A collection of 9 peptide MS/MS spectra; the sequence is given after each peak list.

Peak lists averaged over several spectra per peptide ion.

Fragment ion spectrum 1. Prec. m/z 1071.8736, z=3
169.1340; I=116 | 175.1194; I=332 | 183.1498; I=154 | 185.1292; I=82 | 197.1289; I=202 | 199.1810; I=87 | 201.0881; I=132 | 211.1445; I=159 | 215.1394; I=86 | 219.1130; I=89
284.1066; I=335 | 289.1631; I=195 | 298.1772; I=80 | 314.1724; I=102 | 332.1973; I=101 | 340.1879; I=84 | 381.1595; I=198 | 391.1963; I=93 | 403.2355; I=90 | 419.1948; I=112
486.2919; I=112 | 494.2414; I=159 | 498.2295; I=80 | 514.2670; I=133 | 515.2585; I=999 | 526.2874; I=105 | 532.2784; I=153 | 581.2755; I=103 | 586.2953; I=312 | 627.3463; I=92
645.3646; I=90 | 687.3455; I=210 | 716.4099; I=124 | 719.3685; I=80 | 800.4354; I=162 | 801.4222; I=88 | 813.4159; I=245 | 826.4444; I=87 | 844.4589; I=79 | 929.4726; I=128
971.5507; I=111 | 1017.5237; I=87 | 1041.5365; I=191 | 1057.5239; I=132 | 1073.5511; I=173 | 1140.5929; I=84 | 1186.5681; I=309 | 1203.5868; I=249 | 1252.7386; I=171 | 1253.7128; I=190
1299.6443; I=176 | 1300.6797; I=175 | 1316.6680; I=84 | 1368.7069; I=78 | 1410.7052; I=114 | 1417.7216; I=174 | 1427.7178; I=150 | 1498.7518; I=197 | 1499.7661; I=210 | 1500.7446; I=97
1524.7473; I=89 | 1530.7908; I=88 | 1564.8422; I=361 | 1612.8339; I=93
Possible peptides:
  LVQFN[+0.9840]IQQGIDGLYVGGSTGEAFVQSLSER	0.90
Modifications: deamidation on N5
Bonds covered: 8 of 29
Protein match: N-acetylneuraminate lyase (nanA, P0A6L4)
Assignments: 175.1194 -> y1, 391.1963 -> y3, 586.2953 -> b5-NH3, 716.4099 -> b6, 719.3685 -> y6, 800.4354 -> y7-H2O, 801.4222 -> y7-NH3, 826.4444 -> b7-H2O, 844.4589 -> b7, 1410.7052 -> y13, 1427.7178 -> b13, 1524.7473 -> y15

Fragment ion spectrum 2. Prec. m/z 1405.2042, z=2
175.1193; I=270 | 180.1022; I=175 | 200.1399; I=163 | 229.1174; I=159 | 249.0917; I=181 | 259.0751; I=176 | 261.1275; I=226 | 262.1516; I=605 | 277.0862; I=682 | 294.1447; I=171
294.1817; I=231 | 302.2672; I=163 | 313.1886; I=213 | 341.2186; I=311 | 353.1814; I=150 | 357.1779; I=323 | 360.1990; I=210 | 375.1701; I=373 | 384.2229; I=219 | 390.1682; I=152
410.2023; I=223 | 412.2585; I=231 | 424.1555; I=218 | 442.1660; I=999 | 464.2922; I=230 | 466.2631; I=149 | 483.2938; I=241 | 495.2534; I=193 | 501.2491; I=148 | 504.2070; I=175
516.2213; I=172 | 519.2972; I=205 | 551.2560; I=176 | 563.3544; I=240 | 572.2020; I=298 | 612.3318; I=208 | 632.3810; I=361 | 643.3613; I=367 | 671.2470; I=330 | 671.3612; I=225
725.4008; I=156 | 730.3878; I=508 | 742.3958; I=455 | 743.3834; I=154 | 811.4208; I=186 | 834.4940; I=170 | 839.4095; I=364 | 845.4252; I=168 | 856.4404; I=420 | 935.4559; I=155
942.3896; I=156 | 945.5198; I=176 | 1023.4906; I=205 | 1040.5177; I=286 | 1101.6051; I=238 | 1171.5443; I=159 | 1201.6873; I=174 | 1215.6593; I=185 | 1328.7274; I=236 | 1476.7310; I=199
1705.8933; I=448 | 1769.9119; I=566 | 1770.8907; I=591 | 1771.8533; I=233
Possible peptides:
  LQVAAGMANPSPPVGPALGQQGVNIM[+15.9949]EF	0.90
Modifications: oxidation on M26
Bonds covered: 9 of 27
Protein match: Large ribosomal subunit protein uL11 (rplK, P0A7J7)
Assignments: 294.1817 -> int. PPV, 341.2186 -> b3, 375.1701 -> int. NIM[+15.9949], 384.2229 -> int. GVNI, 390.1682 -> int. IM[+15.9949]E, 412.2585 -> b4, 424.1555 -> y3-H2O, 442.1660 -> y3, 466.2631 -> b5-NH3, 483.2938 -> b5, 519.2972 -> int. PPVGPA, 643.3613 -> a7, 671.3612 -> b7, 742.3958 -> b8, 839.4095 -> b9-NH3, 856.4404 -> b9, 1023.4906 -> b11-NH3, 1040.5177 -> b11, 1476.7310 -> y14, 1705.8933 -> y17-CH4SO, 1769.9119 -> y17, 1770.8907 -> y17 isotope

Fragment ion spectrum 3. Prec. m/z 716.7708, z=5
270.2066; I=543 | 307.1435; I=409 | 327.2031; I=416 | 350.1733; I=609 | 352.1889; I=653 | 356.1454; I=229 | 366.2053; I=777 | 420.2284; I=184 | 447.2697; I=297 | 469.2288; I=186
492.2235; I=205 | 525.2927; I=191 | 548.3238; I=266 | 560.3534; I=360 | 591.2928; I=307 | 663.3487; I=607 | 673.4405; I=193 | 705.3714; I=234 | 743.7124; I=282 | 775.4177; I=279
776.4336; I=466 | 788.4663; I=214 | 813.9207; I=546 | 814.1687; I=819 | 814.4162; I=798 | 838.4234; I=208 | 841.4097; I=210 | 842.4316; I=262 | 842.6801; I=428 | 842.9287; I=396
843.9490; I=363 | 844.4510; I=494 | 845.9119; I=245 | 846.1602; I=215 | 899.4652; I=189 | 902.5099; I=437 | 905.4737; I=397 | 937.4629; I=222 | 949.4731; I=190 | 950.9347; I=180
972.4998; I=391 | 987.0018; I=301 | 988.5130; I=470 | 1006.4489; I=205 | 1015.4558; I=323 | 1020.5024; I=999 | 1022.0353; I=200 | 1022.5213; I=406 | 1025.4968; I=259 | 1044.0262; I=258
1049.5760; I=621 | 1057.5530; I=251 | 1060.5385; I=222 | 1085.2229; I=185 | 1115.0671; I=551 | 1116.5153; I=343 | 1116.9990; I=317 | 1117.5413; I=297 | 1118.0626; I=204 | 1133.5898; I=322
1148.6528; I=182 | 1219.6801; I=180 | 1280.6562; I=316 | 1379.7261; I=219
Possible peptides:
  LVN[+0.9840]PEELKQDAIDAVEQHGIVFIDEIDKIC[+57.0215]K	0.98
Modifications: deamidation on N3 and carbamidomethylation on C30
Bonds covered: 16 of 30
Protein match: ATP-dependent protease ATPase subunit HslU (hslU, P0A6H5)
Assignments: 307.1435 -> y2, 356.1454 -> int. PEE, 420.2284 -> y3, 469.2288 -> int. PEEL, 548.3238 -> y4, 663.3487 -> y5, 705.3714 -> y18(3+), 743.7124 -> y19(3+), 775.4177 -> y13(2+), 776.4336 -> y6, 843.9490 -> y14(2+), 844.4510 -> y14(2+) isotope, 899.4652 -> y15-NH3(2+), 905.4737 -> y7, 972.4998 -> y16(2+), 1020.5024 -> y8, 1022.0353 -> y17(2+), 1022.5213 -> y17(2+) isotope, 1057.5530 -> y18(2+), 1115.0671 -> y19(2+), 1133.5898 -> y9, 1280.6562 -> y10, 1379.7261 -> y11

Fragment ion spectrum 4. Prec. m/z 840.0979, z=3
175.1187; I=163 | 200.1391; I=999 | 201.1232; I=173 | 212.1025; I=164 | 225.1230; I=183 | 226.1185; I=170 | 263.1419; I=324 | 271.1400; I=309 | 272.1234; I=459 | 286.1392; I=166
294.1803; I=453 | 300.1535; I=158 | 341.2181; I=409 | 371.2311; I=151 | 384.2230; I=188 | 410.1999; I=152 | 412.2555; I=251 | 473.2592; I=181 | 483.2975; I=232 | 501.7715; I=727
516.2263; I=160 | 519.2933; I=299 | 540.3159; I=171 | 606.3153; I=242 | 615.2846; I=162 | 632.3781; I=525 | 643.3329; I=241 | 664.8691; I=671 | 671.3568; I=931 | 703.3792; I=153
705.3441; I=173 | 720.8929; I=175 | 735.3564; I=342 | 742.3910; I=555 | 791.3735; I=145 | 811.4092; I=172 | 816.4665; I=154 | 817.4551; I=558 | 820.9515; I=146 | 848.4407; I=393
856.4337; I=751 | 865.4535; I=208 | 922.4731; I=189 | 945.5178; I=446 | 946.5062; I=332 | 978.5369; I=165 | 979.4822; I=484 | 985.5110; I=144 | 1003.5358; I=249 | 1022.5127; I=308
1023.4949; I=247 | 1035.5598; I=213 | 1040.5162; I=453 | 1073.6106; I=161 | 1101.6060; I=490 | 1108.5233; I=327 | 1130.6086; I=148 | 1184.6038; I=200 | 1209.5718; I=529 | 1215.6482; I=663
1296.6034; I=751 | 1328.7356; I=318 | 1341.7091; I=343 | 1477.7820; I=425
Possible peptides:
  LQVAAGMANPSPPVGPALGQQGVN[+0.9840]IM	0.90
Modifications: deamidation on N24
Bonds covered: 9 of 25
Protein match: Large ribosomal subunit protein uL11 (rplK, P0A7J7)
Assignments: 225.1230 -> b2-NH3, 226.1185 -> int. GPA, 263.1419 -> y2, 272.1234 -> int. GVN[+0.9840], 294.1803 -> int. PPV, 341.2181 -> b3, 412.2555 -> b4, 483.2975 -> b5, 519.2933 -> int. PPVGPA, 540.3159 -> b6, 671.3568 -> b7, 742.3910 -> b8, 856.4337 -> b9, 1022.5127 -> b11-H2O, 1023.4949 -> b11-NH3, 1040.5162 -> b11

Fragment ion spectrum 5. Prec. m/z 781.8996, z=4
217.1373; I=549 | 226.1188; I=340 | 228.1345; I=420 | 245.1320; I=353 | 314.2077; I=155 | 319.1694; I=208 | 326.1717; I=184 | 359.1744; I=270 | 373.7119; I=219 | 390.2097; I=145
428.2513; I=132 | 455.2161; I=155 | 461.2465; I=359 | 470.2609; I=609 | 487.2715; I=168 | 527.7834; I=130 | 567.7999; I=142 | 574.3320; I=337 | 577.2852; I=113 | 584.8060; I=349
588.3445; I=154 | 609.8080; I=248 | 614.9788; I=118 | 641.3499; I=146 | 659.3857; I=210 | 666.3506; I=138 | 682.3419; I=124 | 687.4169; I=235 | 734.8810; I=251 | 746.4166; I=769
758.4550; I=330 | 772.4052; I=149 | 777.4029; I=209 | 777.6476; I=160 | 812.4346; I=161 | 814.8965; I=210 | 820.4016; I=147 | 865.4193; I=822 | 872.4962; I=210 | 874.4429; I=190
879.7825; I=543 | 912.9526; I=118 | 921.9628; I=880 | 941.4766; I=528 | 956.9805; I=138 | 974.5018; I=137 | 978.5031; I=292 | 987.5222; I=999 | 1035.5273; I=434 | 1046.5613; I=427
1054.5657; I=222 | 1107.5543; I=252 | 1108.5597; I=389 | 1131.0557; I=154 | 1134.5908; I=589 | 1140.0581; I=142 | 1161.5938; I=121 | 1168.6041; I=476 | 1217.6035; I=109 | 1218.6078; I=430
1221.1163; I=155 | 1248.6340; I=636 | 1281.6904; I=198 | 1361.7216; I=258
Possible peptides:
  MLNKPVEELN[+0.9840]IITC[+57.0215]HLGN[+0.9840]GGSVSAIRN[+0.9840]GK	0.99
Modifications: deamidation on N10, carbamidomethylation on C14, deamidation on N18 and deamidation on N27
Bonds covered: 18 of 28
Protein match: Acetate kinase (ackA, P0A6A3)
Assignments: 217.1373 -> a2, 228.1345 -> int. LN, 245.1320 -> b2, 326.1717 -> int. PVE, 359.1744 -> b3, 373.7119 -> y7(2+), 455.2161 -> int. PVEE, 487.2715 -> b4, 527.7834 -> b9(2+), 577.2852 -> y17(3+), 588.3445 -> y5, 609.8080 -> y13(2+), 614.9788 -> y18(3+), 659.3857 -> y6, 666.3506 -> y14(2+), 734.8810 -> y15(2+), 746.4166 -> y7, 777.4029 -> p-H2O(4+), 777.6476 -> p-NH3(4+), 812.4346 -> b7, 814.8965 -> y16(2+), 820.4016 -> b14-NH3(2+), 865.4193 -> y17(2+), 912.9526 -> y18-H2O(2+), 921.9628 -> y18(2+), 941.4766 -> b8, 978.5031 -> y19(2+), 1046.5613 -> y11, 1054.5657 -> b9, 1161.5938 -> y12, 1218.6078 -> y13

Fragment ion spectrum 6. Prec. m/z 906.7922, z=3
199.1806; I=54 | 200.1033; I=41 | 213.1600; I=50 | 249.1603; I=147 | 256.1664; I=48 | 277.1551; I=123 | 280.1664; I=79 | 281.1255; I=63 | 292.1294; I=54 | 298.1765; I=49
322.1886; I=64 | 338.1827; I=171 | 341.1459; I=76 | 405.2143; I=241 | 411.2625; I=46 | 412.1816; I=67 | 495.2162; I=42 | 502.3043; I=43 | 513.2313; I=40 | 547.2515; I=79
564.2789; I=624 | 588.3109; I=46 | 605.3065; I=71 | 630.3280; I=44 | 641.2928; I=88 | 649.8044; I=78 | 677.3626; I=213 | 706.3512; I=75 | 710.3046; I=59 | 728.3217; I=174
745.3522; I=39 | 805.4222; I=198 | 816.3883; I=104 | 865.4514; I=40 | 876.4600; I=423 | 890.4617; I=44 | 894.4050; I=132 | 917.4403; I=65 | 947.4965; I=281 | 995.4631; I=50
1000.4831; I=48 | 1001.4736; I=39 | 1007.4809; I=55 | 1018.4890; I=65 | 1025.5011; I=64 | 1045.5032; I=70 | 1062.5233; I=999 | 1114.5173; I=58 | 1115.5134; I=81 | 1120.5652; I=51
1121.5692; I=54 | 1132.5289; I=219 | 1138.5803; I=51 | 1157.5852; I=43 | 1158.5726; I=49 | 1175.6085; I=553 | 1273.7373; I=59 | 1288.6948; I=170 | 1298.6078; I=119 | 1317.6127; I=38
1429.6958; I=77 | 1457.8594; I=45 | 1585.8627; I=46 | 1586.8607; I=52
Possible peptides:
  LYQPQDATTN[+0.9840]PSLILN[+0.9840]AAQIPEYR	0.99
Modifications: deamidation on N10 and deamidation on N16
Bonds covered: 17 of 23
Protein match: Transaldolase B (talB, P0A870)
Assignments: 200.1033 -> int. AQ, 249.1603 -> a2, 277.1551 -> b2, 280.1664 -> int. PSL-H2O, 292.1294 -> int. YQ, 298.1765 -> int. PSL, 338.1827 -> y2, 341.1459 -> int. PQD, 405.2143 -> b3, 411.2625 -> int. PSLI, 412.1816 -> int. PQDA, 513.2313 -> int. PQDAT, 547.2515 -> y4-NH3, 564.2789 -> y4, 588.3109 -> y10(2+), 630.3280 -> b5, 677.3626 -> y5, 728.3217 -> b6-NH3, 745.3522 -> b6, 805.4222 -> y6, 816.3883 -> b7, 876.4600 -> y7, 917.4403 -> b8, 947.4965 -> y8, 1000.4831 -> b9-H2O, 1001.4736 -> b9-H2O isotope, 1018.4890 -> b9, 1045.5032 -> y9-NH3, 1062.5233 -> y9, 1115.5134 -> b10-H2O, 1157.5852 -> y21(2+), 1158.5726 -> y10-NH3, 1175.6085 -> y10, 1288.6948 -> y11, 1585.8627 -> y14, 1586.8607 -> y14 isotope

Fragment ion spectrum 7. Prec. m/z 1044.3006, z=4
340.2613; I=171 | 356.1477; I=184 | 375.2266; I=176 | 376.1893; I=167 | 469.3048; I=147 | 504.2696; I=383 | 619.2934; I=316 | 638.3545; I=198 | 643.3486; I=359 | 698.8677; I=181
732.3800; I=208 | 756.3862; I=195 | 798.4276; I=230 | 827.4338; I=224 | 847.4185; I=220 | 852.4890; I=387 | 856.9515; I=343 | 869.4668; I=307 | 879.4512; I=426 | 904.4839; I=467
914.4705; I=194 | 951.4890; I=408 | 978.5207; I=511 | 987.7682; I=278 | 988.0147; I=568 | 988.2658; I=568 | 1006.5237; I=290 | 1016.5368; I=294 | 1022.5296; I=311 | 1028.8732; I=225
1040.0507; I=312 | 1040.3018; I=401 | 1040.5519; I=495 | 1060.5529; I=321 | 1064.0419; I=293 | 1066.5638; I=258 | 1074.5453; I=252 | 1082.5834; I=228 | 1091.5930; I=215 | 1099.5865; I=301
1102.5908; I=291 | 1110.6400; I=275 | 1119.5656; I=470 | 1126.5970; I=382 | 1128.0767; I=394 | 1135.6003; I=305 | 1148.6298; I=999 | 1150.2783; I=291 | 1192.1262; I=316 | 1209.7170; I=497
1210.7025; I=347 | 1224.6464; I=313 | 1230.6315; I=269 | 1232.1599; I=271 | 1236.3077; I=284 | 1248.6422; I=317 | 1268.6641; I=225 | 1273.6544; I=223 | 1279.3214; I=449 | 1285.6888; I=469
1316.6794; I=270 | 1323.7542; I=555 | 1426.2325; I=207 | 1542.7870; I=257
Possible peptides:
  LLIEEEAAKLVNPEELKQDAIDAVEQHGIVFIDEIDK	0.99
Modifications: none
Bonds covered: 25 of 36
Protein match: ATP-dependent protease ATPase subunit HslU (hslU, P0A6H5)
Assignments: 340.2613 -> b3, 356.1477 -> int. PEE, 375.2266 -> y3, 376.1893 -> int. FID, 469.3048 -> b4, 504.2696 -> y4, 619.2934 -> y5, 643.3486 -> y11(2+), 698.8677 -> y12-NH3(2+), 732.3800 -> y6, 798.4276 -> b7, 856.9515 -> y15(2+), 869.4668 -> b8, 879.4512 -> y7, 914.4705 -> y16(2+), 978.5207 -> y8, 987.7682 -> y35(4+), 988.0147 -> y35(4+) isotope, 988.2658 -> y35(4+) 2nd isotope, 1006.5237 -> y18(2+), 1040.0507 -> p-NH3(4+), 1040.3018 -> p-NH3(4+) isotope, 1040.5519 -> p-NH3(4+) 2nd isotope, 1064.0419 -> y19(2+), 1091.5930 -> y9, 1102.5908 -> y29(3+), 1110.6400 -> b10, 1119.5656 -> y20-NH3(2+), 1128.0767 -> y20(2+), 1148.6298 -> y10, 1192.1262 -> y21(2+), 1209.7170 -> b11, 1210.7025 -> b11 isotope, 1248.6422 -> y22(2+), 1268.6641 -> y11-NH3, 1285.6888 -> y11, 1323.7542 -> b12, 1426.2325 -> y25(2+), 1542.7870 -> y13

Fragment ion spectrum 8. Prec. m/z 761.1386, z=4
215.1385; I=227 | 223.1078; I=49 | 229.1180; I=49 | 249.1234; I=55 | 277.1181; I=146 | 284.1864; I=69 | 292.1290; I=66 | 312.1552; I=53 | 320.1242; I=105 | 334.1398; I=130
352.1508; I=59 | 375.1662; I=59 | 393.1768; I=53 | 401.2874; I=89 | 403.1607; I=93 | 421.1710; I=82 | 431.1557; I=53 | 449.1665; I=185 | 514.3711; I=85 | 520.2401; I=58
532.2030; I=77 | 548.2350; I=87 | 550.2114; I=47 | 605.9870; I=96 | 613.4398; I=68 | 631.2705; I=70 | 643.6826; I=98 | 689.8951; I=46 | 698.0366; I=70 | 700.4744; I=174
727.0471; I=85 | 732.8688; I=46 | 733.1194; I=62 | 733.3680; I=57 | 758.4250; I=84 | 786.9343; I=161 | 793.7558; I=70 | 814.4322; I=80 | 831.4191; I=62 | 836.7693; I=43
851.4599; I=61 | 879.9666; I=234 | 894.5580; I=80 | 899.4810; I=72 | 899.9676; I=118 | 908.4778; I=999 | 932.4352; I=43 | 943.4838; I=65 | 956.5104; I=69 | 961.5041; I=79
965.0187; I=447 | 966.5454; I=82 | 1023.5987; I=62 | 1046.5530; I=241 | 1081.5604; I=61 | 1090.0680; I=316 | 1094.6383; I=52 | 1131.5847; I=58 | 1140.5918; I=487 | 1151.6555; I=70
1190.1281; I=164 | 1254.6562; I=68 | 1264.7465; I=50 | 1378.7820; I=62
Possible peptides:
  LTN[+0.9840]GFEVTSYIGGEGHNLQEHSVILIRG	0.99
Modifications: deamidation on N3
Bonds covered: 18 of 27
Protein match: Small ribosomal subunit protein uS12 (rpsL, P0A7S3)
Assignments: 215.1385 -> b2, 229.1180 -> int. EV, 249.1234 -> int. FE-CO, 277.1181 -> int. FE, 312.1552 -> b3-H2O, 320.1242 -> int. N[+0.9840]GF, 334.1398 -> int. GFE, 352.1508 -> int. TSY, 421.1710 -> int. TN[+0.9840]GF, 449.1665 -> int. N[+0.9840]GFE, 605.9870 -> y17(3+), 643.6826 -> y18(3+), 689.8951 -> y12(2+), 698.0366 -> y19(3+), 727.0471 -> y20(3+), 732.8688 -> y27(4+), 733.1194 -> y27(4+) isotope, 733.3680 -> y27(4+) 2nd isotope, 758.4250 -> y13(2+), 786.9343 -> y14(2+), 793.7558 -> y22(3+), 836.7693 -> y23(3+), 851.4599 -> y15(2+), 879.9666 -> y16(2+), 894.5580 -> y8, 899.4810 -> y17-H2O(2+), 899.9676 -> y17-NH3(2+), 908.4778 -> y17(2+), 932.4352 -> b9-H2O, 956.5104 -> y18-NH3(2+), 965.0187 -> y18(2+), 1023.5987 -> y9, 1046.5530 -> y19(2+), 1081.5604 -> y20-NH3(2+), 1090.0680 -> y20(2+), 1131.5847 -> y21-H2O(2+), 1140.5918 -> y21(2+), 1151.6555 -> y10, 1190.1281 -> y22(2+), 1254.6562 -> y23(2+), 1264.7465 -> y11, 1378.7820 -> y12

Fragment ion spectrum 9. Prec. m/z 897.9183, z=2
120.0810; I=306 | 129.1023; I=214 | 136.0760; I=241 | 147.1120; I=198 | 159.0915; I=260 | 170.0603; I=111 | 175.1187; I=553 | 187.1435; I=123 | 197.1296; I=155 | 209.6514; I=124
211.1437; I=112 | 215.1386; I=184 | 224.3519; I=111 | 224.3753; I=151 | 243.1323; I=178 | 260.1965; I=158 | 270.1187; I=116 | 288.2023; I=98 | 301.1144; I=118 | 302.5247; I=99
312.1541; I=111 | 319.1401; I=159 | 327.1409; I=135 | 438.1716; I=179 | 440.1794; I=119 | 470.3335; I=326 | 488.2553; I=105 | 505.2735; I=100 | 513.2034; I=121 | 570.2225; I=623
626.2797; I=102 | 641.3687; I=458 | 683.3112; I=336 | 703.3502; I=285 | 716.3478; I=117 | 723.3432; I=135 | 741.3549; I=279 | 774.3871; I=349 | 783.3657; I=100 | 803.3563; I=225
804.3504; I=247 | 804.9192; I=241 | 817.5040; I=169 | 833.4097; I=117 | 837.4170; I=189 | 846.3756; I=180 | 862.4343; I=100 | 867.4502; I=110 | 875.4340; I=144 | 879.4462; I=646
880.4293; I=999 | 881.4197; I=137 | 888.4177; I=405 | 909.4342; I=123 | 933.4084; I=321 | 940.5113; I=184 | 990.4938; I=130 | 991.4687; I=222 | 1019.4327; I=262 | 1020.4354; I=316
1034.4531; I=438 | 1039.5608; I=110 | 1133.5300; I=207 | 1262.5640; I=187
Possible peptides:
  LTNGFEVTSYIGGEGHN	0.99
Modifications: none
Bonds covered: 11 of 16
Protein match: Small ribosomal subunit protein uS12 (rpsL, P0A7S3)
Assignments: 120.0810 -> imm F, 136.0760 -> imm Y, 187.1435 -> a2, 197.1296 -> b2-H2O, 215.1386 -> b2, 270.1187 -> y2, 301.1144 -> int. GGEG, 312.1541 -> b3-NH3, 319.1401 -> int. NGF, 327.1409 -> y3, 438.1716 -> y4-H2O, 513.2034 -> y5, 570.2225 -> y6, 683.3112 -> y7, 846.3756 -> y8, 862.4343 -> b8, 933.4084 -> y9, 1034.4531 -> y10, 1133.5300 -> y11, 1262.5640 -> y12

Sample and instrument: Sample source (organism): Escherichia coli. MS2 fragmentation method: HCD.